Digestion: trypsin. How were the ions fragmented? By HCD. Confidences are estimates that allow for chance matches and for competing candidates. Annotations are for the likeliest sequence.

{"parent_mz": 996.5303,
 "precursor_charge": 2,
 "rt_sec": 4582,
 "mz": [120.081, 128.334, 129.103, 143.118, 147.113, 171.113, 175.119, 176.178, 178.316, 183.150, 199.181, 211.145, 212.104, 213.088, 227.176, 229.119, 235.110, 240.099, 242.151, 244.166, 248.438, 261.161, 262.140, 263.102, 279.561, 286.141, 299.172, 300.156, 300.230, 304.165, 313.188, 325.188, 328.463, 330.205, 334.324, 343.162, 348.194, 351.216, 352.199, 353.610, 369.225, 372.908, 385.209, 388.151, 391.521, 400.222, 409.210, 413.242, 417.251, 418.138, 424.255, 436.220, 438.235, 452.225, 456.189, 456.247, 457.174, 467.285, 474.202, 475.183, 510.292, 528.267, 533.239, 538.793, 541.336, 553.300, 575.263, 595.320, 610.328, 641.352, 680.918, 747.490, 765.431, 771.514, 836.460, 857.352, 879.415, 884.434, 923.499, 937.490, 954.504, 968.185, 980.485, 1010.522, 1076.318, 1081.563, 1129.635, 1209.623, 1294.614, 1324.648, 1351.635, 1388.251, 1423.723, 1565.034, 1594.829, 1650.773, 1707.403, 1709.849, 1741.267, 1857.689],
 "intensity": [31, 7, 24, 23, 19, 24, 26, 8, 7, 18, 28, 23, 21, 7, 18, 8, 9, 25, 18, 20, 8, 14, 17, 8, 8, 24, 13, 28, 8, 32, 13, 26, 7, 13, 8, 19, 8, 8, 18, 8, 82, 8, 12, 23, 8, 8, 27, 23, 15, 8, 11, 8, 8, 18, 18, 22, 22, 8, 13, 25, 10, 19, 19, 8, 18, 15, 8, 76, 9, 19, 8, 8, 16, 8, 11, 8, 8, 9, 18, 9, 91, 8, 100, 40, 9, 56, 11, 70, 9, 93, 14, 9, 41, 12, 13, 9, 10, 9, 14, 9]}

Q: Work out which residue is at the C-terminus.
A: R = arginine.

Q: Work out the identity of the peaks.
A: [(1324.648, "y14+"), (369.225, "y3+"), (595.320, "y5+"), (1209.623, "y13+"), (1081.563, "y11+"), (1423.723, "y15+"), (1010.522, "y10+"), (175.119, "y1+"), (171.113, "b2+"), (286.141, "internal-LDG"), (143.118, "a2+"), (456.247, "b5+"), (343.162, "internal-VN[+0.9840]GA"), (923.499, "y9+"), (242.151, "internal-AGI"), (352.199, "y3-NH3+"), (765.431, "y7+"), (385.209, "internal-DGLV"), (836.460, "y8+"), (351.216, "y3-H2O+"), (438.235, "b5-H2O+")]

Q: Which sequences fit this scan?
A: {"GLLDGLVN[+0.9840]GAASSAGIPEPPR": 0.99}